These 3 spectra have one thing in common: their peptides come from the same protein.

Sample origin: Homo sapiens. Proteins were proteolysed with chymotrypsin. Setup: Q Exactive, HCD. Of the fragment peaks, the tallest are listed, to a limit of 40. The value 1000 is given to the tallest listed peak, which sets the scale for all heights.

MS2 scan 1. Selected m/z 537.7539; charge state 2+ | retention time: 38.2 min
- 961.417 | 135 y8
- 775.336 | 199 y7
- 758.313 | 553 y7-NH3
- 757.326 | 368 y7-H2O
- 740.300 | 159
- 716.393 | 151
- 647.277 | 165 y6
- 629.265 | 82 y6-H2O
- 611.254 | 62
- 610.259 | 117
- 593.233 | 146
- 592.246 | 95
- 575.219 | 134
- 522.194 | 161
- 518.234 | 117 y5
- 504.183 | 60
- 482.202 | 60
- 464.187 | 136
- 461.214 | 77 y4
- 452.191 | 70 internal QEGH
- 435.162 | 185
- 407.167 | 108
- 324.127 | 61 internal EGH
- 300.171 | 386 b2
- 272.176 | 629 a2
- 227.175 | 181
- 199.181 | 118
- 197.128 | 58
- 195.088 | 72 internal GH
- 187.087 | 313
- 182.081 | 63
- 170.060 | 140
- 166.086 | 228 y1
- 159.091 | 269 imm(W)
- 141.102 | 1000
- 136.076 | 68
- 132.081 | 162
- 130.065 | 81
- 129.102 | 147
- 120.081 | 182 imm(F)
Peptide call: LWQEGHSAF
Probability: 99%

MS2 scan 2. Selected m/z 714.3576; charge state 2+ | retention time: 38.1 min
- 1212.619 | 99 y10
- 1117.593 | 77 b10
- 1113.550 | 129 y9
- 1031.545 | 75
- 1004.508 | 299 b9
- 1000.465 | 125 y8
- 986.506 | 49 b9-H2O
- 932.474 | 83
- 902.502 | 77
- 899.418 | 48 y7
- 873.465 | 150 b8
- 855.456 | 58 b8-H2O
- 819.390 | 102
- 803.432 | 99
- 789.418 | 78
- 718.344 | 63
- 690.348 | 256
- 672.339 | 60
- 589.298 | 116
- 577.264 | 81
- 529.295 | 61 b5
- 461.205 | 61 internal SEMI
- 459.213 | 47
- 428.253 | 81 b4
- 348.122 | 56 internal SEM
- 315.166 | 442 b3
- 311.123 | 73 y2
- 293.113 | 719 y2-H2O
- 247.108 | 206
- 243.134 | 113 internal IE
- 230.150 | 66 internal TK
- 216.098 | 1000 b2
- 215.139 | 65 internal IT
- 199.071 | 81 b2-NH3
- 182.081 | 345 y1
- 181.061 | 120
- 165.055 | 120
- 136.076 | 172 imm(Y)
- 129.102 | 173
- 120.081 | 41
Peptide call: SQVITKSEMIEY
Probability: 99%

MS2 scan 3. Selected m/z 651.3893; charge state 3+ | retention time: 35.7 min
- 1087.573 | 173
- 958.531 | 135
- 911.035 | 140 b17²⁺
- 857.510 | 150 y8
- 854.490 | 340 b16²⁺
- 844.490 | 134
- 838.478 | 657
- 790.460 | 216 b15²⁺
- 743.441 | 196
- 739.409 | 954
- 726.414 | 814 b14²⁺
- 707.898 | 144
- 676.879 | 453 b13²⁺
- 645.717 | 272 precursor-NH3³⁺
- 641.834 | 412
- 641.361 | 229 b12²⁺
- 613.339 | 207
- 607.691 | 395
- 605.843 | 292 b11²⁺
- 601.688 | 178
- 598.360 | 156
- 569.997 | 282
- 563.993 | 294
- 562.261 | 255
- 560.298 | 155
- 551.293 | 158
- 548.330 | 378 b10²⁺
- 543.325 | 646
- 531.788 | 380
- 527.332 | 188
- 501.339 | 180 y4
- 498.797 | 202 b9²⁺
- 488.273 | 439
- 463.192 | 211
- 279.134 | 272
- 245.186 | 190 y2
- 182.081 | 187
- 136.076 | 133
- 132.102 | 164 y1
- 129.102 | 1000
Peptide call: KAKKAPKEDVDAAVKQLL
Probability: 99%

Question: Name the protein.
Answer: Bifunctional glutamate/proline--tRNA ligase (EPRS1, P07814).